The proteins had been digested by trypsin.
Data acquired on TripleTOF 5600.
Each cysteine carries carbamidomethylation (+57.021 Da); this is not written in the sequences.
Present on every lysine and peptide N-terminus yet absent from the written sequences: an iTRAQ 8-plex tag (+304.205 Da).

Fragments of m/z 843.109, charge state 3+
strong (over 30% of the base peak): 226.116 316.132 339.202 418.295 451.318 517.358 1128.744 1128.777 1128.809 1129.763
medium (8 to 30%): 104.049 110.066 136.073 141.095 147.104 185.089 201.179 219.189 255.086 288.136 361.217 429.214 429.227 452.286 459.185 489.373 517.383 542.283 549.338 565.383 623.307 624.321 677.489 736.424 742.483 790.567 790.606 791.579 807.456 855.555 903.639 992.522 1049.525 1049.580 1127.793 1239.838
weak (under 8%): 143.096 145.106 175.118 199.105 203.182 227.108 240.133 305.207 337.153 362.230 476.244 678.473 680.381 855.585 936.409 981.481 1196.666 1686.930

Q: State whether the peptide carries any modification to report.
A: No, none.

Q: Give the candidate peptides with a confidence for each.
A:
1) LVPQLPESYFGNAAIFDSVR (0.99)

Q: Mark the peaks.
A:
mz,ion
136.07,immonium Y
175.12,y1+
361.22,y3+
418.30,b1+
476.24,y4+
489.37,a2+
517.36,b2+
623.31,y5+
742.48,b4+
855.56,b5+
992.52,y9+
1049.53,y10+

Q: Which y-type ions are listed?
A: y1, y3, y4, y5, y9 and y10.

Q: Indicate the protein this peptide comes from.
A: Acetyltransferase (Ahy_A01g003642, A0A445ETV0), residues 302 to 321 (not unique: other genes encoding it, 1).